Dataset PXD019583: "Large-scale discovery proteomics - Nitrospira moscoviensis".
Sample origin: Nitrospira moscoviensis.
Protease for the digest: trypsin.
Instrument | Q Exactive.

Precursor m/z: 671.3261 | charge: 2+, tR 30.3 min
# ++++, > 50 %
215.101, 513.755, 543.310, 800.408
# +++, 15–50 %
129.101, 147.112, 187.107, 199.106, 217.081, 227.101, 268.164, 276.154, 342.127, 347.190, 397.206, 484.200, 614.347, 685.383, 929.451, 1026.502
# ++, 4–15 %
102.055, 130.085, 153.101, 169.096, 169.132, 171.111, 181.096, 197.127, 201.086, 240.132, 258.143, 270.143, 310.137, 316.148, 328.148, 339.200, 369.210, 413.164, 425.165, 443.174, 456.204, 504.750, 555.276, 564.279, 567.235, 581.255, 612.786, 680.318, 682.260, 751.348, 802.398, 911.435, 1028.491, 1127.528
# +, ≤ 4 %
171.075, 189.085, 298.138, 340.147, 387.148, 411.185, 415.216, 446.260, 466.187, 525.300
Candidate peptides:
1) VDTPEDAAPVAEK, firm, 99%
Modified residues: none | Monoisotopic mass: 1340.6460 Da | Mass error: -6.2 ppm | Cleavages seen: 11 of 12 | Organism: Nitrospira moscoviensis | Measured neutral mass: 1340.638 Da
Annotation: 147.112 = y1, 276.154 = y2, 347.190 = y3, 446.260 = y4, 543.310 = y5, 614.347 = y6, 685.383 = y7, 800.408 = y8, 929.451 = y9, 1026.502 = y10, 513.755 = y10^2, 564.279 = y11^2, 215.101 = b2, 316.148 = b3, 129.101 = y1-H2O, 130.085 = y1-NH3, 258.143 = y2-H2O, 525.300 = y5-H2O, 911.435 = y9-H2O, 504.750 = y10-H2O^2, 555.276 = y11-H2O^2, 612.786 = y12-H2O^2, 298.138 = b3-H2O, 187.107 = a2, 169.096 = AP internal, 169.132 = PV-CO internal, 171.111 = VA internal, 181.096 = TP-H2O internal, 189.085 = DT-CO internal, 197.127 = PV internal, 199.106 = TP internal, 201.086 = AE internal, 217.081 = DT internal, 227.101 = PE internal, 240.132 = AAP internal, 268.164 = APV internal, 310.137 = TPE-H2O internal, 328.148 = TPE internal, 339.200 = AAPV internal, 342.127 = PED internal, 387.148 = EDAA internal, 397.206 = PVAE internal, 413.164 = PEDA internal, 443.174 = DTPE internal, 484.200 = PEDAA internal, 581.255 = PEDAAP internal, 102.055 = imm. E